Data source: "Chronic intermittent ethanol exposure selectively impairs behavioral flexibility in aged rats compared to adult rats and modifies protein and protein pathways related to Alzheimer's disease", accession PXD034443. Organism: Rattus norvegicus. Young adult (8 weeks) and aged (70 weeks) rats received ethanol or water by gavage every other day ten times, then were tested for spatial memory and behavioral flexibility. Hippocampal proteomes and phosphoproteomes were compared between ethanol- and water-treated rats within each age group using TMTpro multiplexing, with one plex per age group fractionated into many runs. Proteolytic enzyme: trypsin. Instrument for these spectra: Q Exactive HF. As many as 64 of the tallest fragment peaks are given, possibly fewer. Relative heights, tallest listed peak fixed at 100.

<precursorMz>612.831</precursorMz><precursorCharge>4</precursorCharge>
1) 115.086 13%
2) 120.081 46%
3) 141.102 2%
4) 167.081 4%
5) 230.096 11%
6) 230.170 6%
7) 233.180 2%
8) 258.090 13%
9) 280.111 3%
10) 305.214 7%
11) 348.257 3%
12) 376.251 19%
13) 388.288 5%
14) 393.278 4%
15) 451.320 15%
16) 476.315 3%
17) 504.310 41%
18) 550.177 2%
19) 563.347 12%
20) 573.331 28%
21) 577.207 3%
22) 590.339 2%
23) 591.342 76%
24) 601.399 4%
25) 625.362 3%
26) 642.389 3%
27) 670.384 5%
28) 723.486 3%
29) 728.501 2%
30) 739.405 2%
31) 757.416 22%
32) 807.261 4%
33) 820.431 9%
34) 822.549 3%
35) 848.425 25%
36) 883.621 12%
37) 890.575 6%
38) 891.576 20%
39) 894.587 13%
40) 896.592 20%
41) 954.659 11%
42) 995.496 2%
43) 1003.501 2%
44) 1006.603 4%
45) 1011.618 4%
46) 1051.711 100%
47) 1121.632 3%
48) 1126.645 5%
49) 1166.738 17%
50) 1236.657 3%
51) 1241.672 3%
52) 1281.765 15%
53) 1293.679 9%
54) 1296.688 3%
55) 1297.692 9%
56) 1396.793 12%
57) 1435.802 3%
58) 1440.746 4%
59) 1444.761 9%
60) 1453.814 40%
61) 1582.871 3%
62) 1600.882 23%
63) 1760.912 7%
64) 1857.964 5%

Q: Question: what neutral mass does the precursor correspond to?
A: 2447.295 Da [(m/z − 1.00728) × 4].

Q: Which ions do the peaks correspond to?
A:
* 451.32 = y1+ +K[+304.2071]
* 883.62 = y2+ +K[+304.2071]
* 954.66 = y3+ +A
* 1051.71 = y4+ +P
* 1166.74 = y5+ +D
* 1281.77 = y6+ +D
* 1396.79 = y7+ +D
* 1453.81 = y8+ +G
* 1600.88 = y9+ +F
* 1760.91 = y10+ +C[+57.0215]
* 1857.96 = y11+ +P
* 376.25 = b1+ +[+304.2071]-A
* 504.31 = b2+ +Q
* 591.34 = b3+ +S
* 848.43 = b5+ +PC[+57.0215]
* 995.50 = b6+ +F
* 1435.80 = y8-H2O+
* 1582.87 = y9-H2O+
* 573.33 = b3-H2O+
* 670.38 = b4-H2O+
* 348.26 = a1+
* 476.32 = a2+
* 563.35 = a3+
* 820.43 = a5+
* 230.10 = internal PC[+57.0215]-CO
* 258.09 = internal PC[+57.0215]
* 577.21 = internal PC[+57.0215]FGD
* 601.40 = internal PAK[+304.2071]
* 120.08 = Imm-F
* 305.21 = cleaved tag

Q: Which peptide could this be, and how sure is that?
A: [+304.2071]-AQSPC[+57.0215]FGDDDPAK[+304.2071]K[+304.2071]
Estimated confidence: 99%

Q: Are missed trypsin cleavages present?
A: 1 skipped, after K13.

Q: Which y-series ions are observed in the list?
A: y1, y2, y3, y4, y5, y6, y7, y8, y9, y10 and y11.

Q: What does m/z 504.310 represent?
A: mz=504.310; ion=b2+; description=the first 2 residues (AQ), charge 1+